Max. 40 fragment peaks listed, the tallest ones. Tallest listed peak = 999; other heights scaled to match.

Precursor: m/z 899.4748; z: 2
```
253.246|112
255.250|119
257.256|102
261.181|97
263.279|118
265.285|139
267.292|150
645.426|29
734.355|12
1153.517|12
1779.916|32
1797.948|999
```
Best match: (+304.21)-ANEDTSSGSPPK(+304.21), 60%; alternatively none of these, 40%
Neutral mass: 1796.935 Da
What each peak is: y(3) 645.426; b(4) 734.355; b(9) 1153.517; prec 1797.948

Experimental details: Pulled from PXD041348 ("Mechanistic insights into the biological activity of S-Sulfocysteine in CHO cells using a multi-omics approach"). Taxon: Cricetulus griseus. Conditions of this sample: run type: fraction series; strain: CHO-K1 GS; material: cells; extract: tryptic peptides, high pH reversed-phase fraction; fraction: fraction 1. enzyme=trypsin. Tandem mass spectra were obtained on timsTOF Pro.